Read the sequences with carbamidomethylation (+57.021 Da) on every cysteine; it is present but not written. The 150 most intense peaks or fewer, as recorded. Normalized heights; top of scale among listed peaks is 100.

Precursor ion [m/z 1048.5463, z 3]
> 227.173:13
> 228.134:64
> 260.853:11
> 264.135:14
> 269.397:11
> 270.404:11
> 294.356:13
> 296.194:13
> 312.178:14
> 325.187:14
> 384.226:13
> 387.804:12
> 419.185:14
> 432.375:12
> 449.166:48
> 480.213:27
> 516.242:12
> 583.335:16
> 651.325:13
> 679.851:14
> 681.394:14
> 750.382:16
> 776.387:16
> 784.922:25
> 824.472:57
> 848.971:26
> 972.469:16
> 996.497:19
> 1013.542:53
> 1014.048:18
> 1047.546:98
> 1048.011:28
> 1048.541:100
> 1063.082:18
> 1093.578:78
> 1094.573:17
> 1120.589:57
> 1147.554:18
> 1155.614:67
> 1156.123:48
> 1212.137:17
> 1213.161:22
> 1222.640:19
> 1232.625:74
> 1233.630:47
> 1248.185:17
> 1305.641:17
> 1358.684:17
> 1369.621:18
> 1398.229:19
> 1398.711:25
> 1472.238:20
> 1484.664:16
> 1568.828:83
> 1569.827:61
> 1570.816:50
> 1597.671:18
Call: SIFGEDALAN(deam)VSIEKPIHQGPDAAVTGHIR, possible, 45% or SIFGEDALANVSIEKPIHQGPDAAVTGHIR isolated at M+1, possible, 40% or another sequence or form, unlikely, 15%
The 1 Da shift has two readings: isotope or deamidation.
Protein's organism: Homo sapiens
Precursor neutral mass: 3142.617 Da
Labelled peaks under the best match: 449.166 FGED internal, 516.242 b5-H2O, 583.335 y5, 679.851 y13^2, 784.922 y15^2, 824.472 y8, 848.971 y16^2, 1013.542 y19^2, 1014.048 y19^2 isotope, 1048.541 precursor^3, 1063.082 y20^2, 1093.578 y11, 1094.573 y11 isotope, 1120.589 y21^2, 1248.185 y24^2, 1358.684 y13, 1398.711 y27^2, 1472.238 y28^2, 1568.828 y15, 1569.827 y15 isotope

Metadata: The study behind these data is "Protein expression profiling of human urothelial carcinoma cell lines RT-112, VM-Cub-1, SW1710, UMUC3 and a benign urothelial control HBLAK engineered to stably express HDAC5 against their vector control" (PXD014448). The sample was taken from Homo sapiens. Sample conditions: strain: UM-UC-3; material: cultured cells; genotype: HDAC5 overexpression (lentiviral); health: urothelial carcinoma; medium: DMEM GlutaMAX with 10% fetal calf serum. Enzymatic digestion was performed using trypsin. Instrument = Q Exactive; fragmentation = HCD.